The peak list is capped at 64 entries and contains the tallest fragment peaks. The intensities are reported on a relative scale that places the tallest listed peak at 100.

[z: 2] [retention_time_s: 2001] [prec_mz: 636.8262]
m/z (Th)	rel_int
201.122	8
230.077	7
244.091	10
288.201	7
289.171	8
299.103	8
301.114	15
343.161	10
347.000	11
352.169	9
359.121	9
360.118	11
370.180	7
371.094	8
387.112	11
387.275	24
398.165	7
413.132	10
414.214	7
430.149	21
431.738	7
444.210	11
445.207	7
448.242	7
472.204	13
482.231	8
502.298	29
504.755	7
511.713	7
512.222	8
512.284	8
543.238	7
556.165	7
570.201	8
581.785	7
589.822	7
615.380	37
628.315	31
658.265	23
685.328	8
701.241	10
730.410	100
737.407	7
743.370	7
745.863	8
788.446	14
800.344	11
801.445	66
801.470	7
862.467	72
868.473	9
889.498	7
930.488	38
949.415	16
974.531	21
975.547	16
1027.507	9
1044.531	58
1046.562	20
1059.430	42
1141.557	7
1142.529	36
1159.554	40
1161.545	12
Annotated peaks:
m/z 288.201: y2 +LR
m/z 387.275: y3 +V
m/z 502.298: y4 +D
m/z 615.380: y5 +L
m/z 730.410: y6 +D
m/z 801.445: y7 +A
m/z 930.488: y8 +E
m/z 1044.531: y9 +N
m/z 1159.554: y10 +D
m/z 343.161: b3 +IDN
m/z 472.204: b4 +E
m/z 543.238: b5 +A
m/z 658.265: b6 +D
m/z 1027.507: y9-17
m/z 1141.557: y10-18
m/z 1142.529: y10-17
m/z 201.122: a2
m/z 444.210: a4
m/z 628.315: prec-17^2+
m/z 230.077: DN internal
m/z 244.091: NE internal
m/z 359.121: DNE internal
First choice: IDNEADLDVLR
Conf.: very high
Lower-ranked matches: none found
Chemical formula: C53H89N15O21
Monoisotopic mass: 1271.6357 Da
Cleavages seen: 9 of 10
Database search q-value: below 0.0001
Source protein: Cyclic beta 1-2 glucan synthetase (BruAb1_0108, Q57FR0)
Measured neutral mass: 1271.638 Da
Order not shown by the fragments: L10-R11

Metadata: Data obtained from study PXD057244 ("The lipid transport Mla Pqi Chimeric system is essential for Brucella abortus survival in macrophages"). The sample comes from Brucella abortus. Experimental condition: material: cell lysate; extract: Strep-tag affinity pull-down of MpcA (MagStrep XT beads). The sample was digested using trypsin. Measurements were performed with timsTOF Pro as the instrument.